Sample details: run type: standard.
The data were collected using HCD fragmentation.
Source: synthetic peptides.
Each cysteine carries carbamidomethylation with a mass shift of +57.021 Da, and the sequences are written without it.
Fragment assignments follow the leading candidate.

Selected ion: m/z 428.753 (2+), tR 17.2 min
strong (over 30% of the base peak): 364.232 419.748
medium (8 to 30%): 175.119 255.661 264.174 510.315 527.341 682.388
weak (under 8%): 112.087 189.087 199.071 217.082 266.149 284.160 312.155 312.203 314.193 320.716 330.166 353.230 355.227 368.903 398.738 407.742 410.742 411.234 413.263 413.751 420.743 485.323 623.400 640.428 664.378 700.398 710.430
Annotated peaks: y1 at 175.119; y4 at 527.341; y4²⁺ at 264.174; y5 at 640.428; y5²⁺ at 320.716; y6²⁺ at 364.232; b2 at 217.082; b3 at 330.166; b6 at 682.388; y2-NH3 at 314.193; y3-NH3 at 413.263; y4-NH3 at 510.315; y4-NH3²⁺ at 255.661; y5-NH3 at 623.400; y5-NH3²⁺ at 312.203; y6-NH3 at 710.430; y6-H2O²⁺ at 355.227; b2-H2O at 199.071; b3-H2O at 312.155; b6-H2O at 664.378; a2 at 189.087; prec-H2O²⁺ at 419.748; internal PVR at 353.230; R-NH3 immonium at 112.087
Interpretation: ESLPVRR
Reliability: very likely
PTMs: none | Molecular formula: C36H65N13O11 | Theoretical neutral mass: 855.4926 Da | Bonds covered: 4 of 6 | Order not fixed by the main ion series: P4-R6